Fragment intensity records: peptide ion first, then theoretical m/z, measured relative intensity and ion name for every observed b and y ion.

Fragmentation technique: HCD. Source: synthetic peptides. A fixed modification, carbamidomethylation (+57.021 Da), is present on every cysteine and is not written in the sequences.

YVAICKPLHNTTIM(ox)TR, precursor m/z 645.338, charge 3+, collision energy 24
    x = 263.139; relInt = 270; assignment = b2
    x = 334.176; relInt = 150; assignment = b3
    x = 447.260; relInt = 20; assignment = b4
    x = 495.245; relInt = 30; assignment = y8++
    x = 536.286; relInt = 10; assignment = y4
    x = 541.794; relInt = 40; assignment = b9++
    x = 598.816; relInt = 40; assignment = b10++
    x = 600.314; relInt = 70; assignment = y10++
    x = 637.334; relInt = 30; assignment = y5
    x = 649.340; relInt = 20; assignment = b11++
    x = 664.361; relInt = 60; assignment = y11++
    x = 735.386; relInt = 20; assignment = b6
    x = 738.381; relInt = 40; assignment = y6
    x = 744.377; relInt = 320; assignment = y12++
    x = 800.919; relInt = 210; assignment = y13++
    x = 836.437; relInt = 999; assignment = y14++
    x = 852.424; relInt = 70; assignment = y7
    x = 885.971; relInt = 40; assignment = y15++
    x = 1199.620; relInt = 40; assignment = y10

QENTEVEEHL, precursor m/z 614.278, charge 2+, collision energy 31
    x = 132.102; relInt = 170; assignment = y1
    x = 258.108; relInt = 260; assignment = b2
    x = 269.161; relInt = 769; assignment = y2
    x = 398.203; relInt = 310; assignment = y3
    x = 527.246; relInt = 639; assignment = y4
    x = 548.731; relInt = 220; assignment = b9++
    x = 626.314; relInt = 999; assignment = y5
    x = 755.357; relInt = 490; assignment = y6
    x = 830.353; relInt = 100; assignment = b7
    x = 856.405; relInt = 430; assignment = y7
    x = 970.448; relInt = 559; assignment = y8
    x = 1099.490; relInt = 160; assignment = y9

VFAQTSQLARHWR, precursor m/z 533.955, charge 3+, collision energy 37
    x = 175.119; relInt = 180; assignment = y1
    x = 247.144; relInt = 170; assignment = b2
    x = 318.181; relInt = 10; assignment = b3
    x = 361.198; relInt = 20; assignment = y2
    x = 483.773; relInt = 10; assignment = y7++
    x = 498.257; relInt = 80; assignment = y3
    x = 527.289; relInt = 100; assignment = y8++
    x = 577.812; relInt = 230; assignment = y9++
    x = 641.842; relInt = 310; assignment = y10++
    x = 677.360; relInt = 999; assignment = y11++
    x = 750.895; relInt = 360; assignment = y12++

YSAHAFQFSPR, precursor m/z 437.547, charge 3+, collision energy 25
    x = 175.119; relInt = 60; assignment = y1
    x = 180.106; relInt = 30; assignment = y3++
    x = 251.103; relInt = 100; assignment = b2
    x = 253.640; relInt = 40; assignment = y4++
    x = 265.622; relInt = 10; assignment = b5++
    x = 272.172; relInt = 260; assignment = y2
    x = 317.669; relInt = 10; assignment = y5++
    x = 339.156; relInt = 40; assignment = b6++
    x = 359.204; relInt = 500; assignment = y3
    x = 403.185; relInt = 90; assignment = b7++
    x = 459.199; relInt = 50; assignment = b4
    x = 495.251; relInt = 360; assignment = y8++
    x = 506.272; relInt = 919; assignment = y4
    x = 530.236; relInt = 110; assignment = b5
    x = 530.770; relInt = 240; assignment = y9++
    x = 574.286; relInt = 999; assignment = y10++
    x = 634.331; relInt = 250; assignment = y5
    x = 677.304; relInt = 190; assignment = b6
    x = 781.399; relInt = 200; assignment = y6
    x = 805.363; relInt = 150; assignment = b7
    x = 852.436; relInt = 240; assignment = y7
    x = 952.431; relInt = 20; assignment = b8

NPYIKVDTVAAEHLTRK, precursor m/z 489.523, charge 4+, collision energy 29
    x = 147.113; relInt = 70; assignment = y1
    x = 212.103; relInt = 30; assignment = b2
    x = 309.179; relInt = 40; assignment = y8+++
    x = 327.706; relInt = 100; assignment = y5++
    x = 342.201; relInt = 30; assignment = y9+++
    x = 375.166; relInt = 20; assignment = b3
    x = 375.884; relInt = 10; assignment = y10+++
    x = 392.227; relInt = 40; assignment = y6++
    x = 404.262; relInt = 70; assignment = y3
    x = 414.226; relInt = 20; assignment = y11+++
    x = 427.746; relInt = 130; assignment = y7++
    x = 447.249; relInt = 20; assignment = y12+++
    x = 463.264; relInt = 999; assignment = y8++
    x = 466.248; relInt = 80; assignment = b8++
    x = 480.249; relInt = 20; assignment = b13+++
    x = 488.250; relInt = 10; assignment = b4
    x = 489.947; relInt = 210; assignment = y13+++
    x = 512.799; relInt = 230; assignment = y9++
    x = 517.346; relInt = 80; assignment = y4
    x = 527.642; relInt = 170; assignment = y14+++
    x = 563.322; relInt = 170; assignment = y10++
    x = 581.997; relInt = 210; assignment = y15+++
    x = 614.348; relInt = 170; assignment = y16+++
    x = 620.836; relInt = 160; assignment = y11++
    x = 654.405; relInt = 40; assignment = y5
    x = 670.370; relInt = 130; assignment = y12++
    x = 734.418; relInt = 80; assignment = y13++
    x = 783.447; relInt = 20; assignment = y6
    x = 790.960; relInt = 20; assignment = y14++
    x = 854.484; relInt = 10; assignment = y7
    x = 925.521; relInt = 10; assignment = y8

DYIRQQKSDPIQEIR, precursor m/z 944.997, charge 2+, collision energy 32
    x = 175.119; relInt = 127; assignment = y1
    x = 279.098; relInt = 36; assignment = b2
    x = 288.203; relInt = 200; assignment = y2
    x = 545.304; relInt = 36; assignment = y4
    x = 548.283; relInt = 54; assignment = b4
    x = 755.441; relInt = 999; assignment = y6
    x = 804.400; relInt = 18; assignment = b6
    x = 870.468; relInt = 36; assignment = y7
    x = 887.484; relInt = 418; assignment = y14++
    x = 932.495; relInt = 18; assignment = b7
    x = 957.500; relInt = 36; assignment = y8
    x = 1019.527; relInt = 91; assignment = b8
    x = 1085.595; relInt = 18; assignment = y9
    x = 1134.554; relInt = 618; assignment = b9

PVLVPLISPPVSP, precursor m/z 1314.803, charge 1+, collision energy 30
    x = 197.128; relInt = 90; assignment = b2
    x = 310.213; relInt = 370; assignment = b3
    x = 399.224; relInt = 20; assignment = y4
    x = 409.281; relInt = 340; assignment = b4
    x = 506.334; relInt = 90; assignment = b5
    x = 583.309; relInt = 999; assignment = y6
    x = 619.418; relInt = 150; assignment = b6
    x = 696.393; relInt = 50; assignment = y7
    x = 732.502; relInt = 160; assignment = b7
    x = 906.529; relInt = 60; assignment = y9

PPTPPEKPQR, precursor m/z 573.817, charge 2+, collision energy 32
    x = 175.119; relInt = 130; assignment = y1
    x = 195.113; relInt = 130; assignment = b2
    x = 296.160; relInt = 330; assignment = b3
    x = 400.230; relInt = 80; assignment = y3
    x = 426.240; relInt = 999; assignment = y7++
    x = 476.764; relInt = 170; assignment = y8++
    x = 525.291; relInt = 380; assignment = y9++
    x = 528.325; relInt = 130; assignment = y4
    x = 657.368; relInt = 100; assignment = y5
    x = 754.421; relInt = 220; assignment = y6
    x = 851.473; relInt = 709; assignment = y7
    x = 952.521; relInt = 160; assignment = y8
    x = 1049.574; relInt = 190; assignment = y9

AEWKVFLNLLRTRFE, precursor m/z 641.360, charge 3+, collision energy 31
    x = 201.087; relInt = 115; assignment = b2
    x = 387.166; relInt = 58; assignment = b3
    x = 524.799; relInt = 19; assignment = y8++
    x = 581.341; relInt = 77; assignment = y9++
    x = 614.330; relInt = 58; assignment = b5
    x = 654.875; relInt = 500; assignment = y10++
    x = 704.409; relInt = 999; assignment = y11++
    x = 768.456; relInt = 519; assignment = y12++
    x = 861.496; relInt = 327; assignment = y13++